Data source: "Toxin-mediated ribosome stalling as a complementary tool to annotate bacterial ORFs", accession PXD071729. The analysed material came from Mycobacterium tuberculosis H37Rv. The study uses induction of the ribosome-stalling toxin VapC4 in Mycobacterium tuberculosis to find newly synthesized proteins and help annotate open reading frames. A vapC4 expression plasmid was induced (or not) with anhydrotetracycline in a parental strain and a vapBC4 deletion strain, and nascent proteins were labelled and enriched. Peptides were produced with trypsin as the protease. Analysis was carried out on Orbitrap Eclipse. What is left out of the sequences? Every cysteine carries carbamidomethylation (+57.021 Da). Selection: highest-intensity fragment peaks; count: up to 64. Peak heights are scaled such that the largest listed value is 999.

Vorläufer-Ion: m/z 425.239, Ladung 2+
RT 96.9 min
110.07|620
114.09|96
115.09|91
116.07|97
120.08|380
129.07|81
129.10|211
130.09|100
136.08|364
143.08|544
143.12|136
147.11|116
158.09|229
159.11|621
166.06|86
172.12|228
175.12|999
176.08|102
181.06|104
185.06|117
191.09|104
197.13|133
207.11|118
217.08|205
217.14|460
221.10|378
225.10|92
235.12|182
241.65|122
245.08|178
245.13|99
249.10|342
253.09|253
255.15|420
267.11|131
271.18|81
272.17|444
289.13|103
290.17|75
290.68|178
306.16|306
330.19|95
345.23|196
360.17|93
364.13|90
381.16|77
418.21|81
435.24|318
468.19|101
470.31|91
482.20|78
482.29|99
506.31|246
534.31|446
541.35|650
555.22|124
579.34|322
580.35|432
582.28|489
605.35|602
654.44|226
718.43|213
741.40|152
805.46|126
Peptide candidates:
  MLAVM[Oxidation]LR (99%)
Modifications: oxidation on M5 | Formula: C36H68N10O9S2 | Calculated monoisotopic mass: 848.4612 Da | Cleavages seen: 5 of 6 | Protein match: Uncharacterized HTH-type transcriptional regulator Rv0472c (Rv0472c, P9WMD9) | Species: Mycobacterium tuberculosis
Marked peaks: y1 175.12; y5-CH4SO 541.35; y5 605.35; a2 217.14; y4 534.31; y3 435.24; y1-NH3 158.09; y6-CH4SO 654.44; y6 718.43; b2 245.13; y4-CH4SO 470.31; y3-NH3 418.21; y2-NH3 271.18